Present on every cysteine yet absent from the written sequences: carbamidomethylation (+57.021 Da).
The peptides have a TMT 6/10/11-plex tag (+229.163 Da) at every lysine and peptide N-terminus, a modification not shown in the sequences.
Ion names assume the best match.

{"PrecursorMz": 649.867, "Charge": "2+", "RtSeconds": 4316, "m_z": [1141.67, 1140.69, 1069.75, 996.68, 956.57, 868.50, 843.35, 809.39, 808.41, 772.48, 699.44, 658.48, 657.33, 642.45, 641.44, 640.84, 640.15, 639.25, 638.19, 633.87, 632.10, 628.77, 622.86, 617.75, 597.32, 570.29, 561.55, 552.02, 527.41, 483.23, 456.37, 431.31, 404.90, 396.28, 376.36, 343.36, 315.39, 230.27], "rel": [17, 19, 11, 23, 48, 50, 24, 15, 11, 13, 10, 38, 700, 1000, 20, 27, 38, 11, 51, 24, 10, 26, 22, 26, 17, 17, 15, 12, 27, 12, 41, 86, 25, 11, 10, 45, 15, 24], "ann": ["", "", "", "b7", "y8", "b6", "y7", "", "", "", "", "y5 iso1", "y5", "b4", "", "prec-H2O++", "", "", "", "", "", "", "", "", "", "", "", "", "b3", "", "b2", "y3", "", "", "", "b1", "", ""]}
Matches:
1) LIADPEQQR	99%
Modified residues: only the fixed ones | Molecular formula: C53[13C]4H96N15[15N]O18 | Monoisotopic mass: 1297.7193 Da | Bond coverage: 6 of 8 | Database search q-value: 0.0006 | Precursor neutral mass: 1297.719 Da

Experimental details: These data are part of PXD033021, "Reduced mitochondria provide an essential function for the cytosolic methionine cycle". The analysed material came from Paratrimastix pyriformis. Recorded for this sample: material: cells; tmt channels: differential centrifugation subcellular fractions (LOPIT). Proteins were subjected to digestion with trypsin. Fragmentation was carried out by CID, with Orbitrap Fusion as the instrument. The fragment scans are low resolution (about ±0.5 m/z).